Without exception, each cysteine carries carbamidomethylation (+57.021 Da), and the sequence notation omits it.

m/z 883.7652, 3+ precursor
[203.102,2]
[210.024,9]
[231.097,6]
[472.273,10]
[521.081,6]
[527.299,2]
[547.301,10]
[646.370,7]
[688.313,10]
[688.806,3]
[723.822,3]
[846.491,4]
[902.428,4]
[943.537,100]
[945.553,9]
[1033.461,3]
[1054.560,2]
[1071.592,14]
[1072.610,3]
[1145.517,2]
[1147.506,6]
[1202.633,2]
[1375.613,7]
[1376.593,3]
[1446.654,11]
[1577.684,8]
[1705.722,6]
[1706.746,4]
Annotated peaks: 547.30 y4, 646.37 y5 +V, 846.49 y7 +SL, 943.54 y8 +P, 472.27 y8^2, 1071.59 y9 +Q, 1202.63 y10 +M, 231.10 b2 +TE, 902.43 b8, 1033.46 b9 +M, 1147.51 b10 +N, 1375.61 b12 +LD, 688.31 b12^2, 1446.65 b13 +A, 723.82 b13^2, 1577.68 b14 +M, 1705.72 b15 +Q, 1054.56 y9-17, 527.30 y9-18^2, 203.10 a2
Sequence: TEAESRVEMNLDAMQPSLVLMQR isolated at M+1
Est. probability: 0.90
PTMs: none
Molecular formula: C109H186N32O38S3
Calculated mass: 2647.2768 Da
Matched intensity: 84%
Bonds covered: 11 of 22

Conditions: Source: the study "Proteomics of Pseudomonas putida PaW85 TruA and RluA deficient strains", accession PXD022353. The sample under study is from Pseudomonas putida KT2440. The digest was prepared with trypsin. Analysis was carried out on LTQ Orbitrap XL.